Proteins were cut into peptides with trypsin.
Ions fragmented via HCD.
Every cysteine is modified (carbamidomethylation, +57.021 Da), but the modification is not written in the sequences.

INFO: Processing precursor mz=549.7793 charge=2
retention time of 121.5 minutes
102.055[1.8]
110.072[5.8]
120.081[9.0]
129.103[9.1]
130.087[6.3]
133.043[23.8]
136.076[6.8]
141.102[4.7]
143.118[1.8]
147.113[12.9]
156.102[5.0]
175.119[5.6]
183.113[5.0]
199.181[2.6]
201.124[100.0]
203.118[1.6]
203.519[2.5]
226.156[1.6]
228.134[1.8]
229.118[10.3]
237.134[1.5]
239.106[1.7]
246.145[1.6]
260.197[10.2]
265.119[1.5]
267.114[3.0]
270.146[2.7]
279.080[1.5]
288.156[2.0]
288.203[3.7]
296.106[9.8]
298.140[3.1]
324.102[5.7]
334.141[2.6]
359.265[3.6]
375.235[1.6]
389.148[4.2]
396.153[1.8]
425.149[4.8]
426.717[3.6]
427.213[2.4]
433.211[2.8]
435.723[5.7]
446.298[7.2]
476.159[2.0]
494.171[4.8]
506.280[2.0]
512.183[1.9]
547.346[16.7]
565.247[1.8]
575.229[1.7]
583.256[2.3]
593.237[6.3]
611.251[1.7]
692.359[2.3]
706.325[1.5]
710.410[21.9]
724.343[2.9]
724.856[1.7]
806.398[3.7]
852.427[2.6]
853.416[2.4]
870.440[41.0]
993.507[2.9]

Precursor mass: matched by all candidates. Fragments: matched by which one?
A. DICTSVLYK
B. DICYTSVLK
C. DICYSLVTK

Option B. Matches among the b and y ions: 6 for A, 10 for B and 7 for C.

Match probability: 99%
Peak labels: y1-H2O (129.103), y1-NH3 (130.087), imm(C(cam)) (133.043), imm(Y) (136.076), y1 (147.113), a2 (201.124), b2 (229.118), y2 (260.197), internal-YT (265.119), internal-TSV-H2O (270.146), internal-TSV (288.156), internal-CY-CO (296.106), internal-CY (324.102), y3 (359.265), b3 (389.148), internal-CYT (425.149), y7-H2O^2 (426.717), y7-NH3^2 (427.213), y7^2 (435.723), y4 (446.298), internal-CYTS (512.183), y5 (547.346), y6 (710.410), y7-H2O (852.427), y7-NH3 (853.416), y7 (870.440)